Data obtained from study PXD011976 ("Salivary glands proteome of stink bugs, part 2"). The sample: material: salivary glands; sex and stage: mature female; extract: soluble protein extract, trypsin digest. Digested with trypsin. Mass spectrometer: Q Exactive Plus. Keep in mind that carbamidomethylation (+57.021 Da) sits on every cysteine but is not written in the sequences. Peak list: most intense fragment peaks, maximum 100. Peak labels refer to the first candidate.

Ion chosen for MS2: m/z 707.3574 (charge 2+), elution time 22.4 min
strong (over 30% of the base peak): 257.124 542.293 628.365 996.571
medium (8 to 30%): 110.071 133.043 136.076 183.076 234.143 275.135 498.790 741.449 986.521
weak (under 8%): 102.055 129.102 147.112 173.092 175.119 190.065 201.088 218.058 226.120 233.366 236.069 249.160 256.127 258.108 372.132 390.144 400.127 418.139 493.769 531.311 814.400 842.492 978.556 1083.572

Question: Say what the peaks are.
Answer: 147.112 y_1, 234.143 y_2, 531.311 y_5, 628.365 y_6, 741.449 y_7, 842.492 y_8, 996.571 y_10, 498.790 y_10²⁺, 201.088 b_2, 258.108 b_3, 418.139 b_4, 129.102 y_1-H2O, 978.556 y_10-H2O, 183.076 b_2-H2O, 400.127 b_4-H2O, 102.055 a_1, 173.092 a_2, 390.144 a_4, 190.065 int(GC-CO), 218.058 int(GC), 256.127 int(PGT), 372.132 int(GCPG), 133.043 imm C(cam)

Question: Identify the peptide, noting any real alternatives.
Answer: {"EAGCPGTLPPSISK": 0.99}

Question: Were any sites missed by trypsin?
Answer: None were missed.